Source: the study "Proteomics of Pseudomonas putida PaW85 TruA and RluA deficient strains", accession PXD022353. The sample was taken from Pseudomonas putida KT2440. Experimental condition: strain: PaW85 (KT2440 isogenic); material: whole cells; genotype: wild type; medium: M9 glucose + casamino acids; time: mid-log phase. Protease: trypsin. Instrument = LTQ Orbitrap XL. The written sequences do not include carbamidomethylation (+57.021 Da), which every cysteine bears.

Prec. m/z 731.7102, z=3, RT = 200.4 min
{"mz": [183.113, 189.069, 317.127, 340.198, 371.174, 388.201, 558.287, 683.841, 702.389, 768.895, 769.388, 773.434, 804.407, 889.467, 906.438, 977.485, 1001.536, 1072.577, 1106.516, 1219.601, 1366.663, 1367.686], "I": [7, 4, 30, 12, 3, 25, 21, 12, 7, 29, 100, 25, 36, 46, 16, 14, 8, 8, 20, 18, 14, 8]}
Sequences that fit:
#1 AGMGVGLAGLFLEAHPNPDQAK (firm)
PTMs: none
Mass error: +1.8 ppm
Bonds covered: 11 of 21
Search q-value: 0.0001
Source protein: 2-dehydro-3-deoxyphosphooctonate aldolase 2 (kdsA2, Q88LX0)
Neutral mass: 2192.109 Da
Fragment assignments: [(558.287, "y5"), (769.388, "y7"), (906.438, "y8"), (977.485, "y9"), (1106.516, "y10"), (1219.601, "y11"), (1366.663, "y12"), (683.841, "y12(2+)"), (768.895, "y14(2+)"), (804.407, "y15(2+)"), (889.467, "y17(2+)"), (317.127, "b4"), (189.069, "int(GM)")]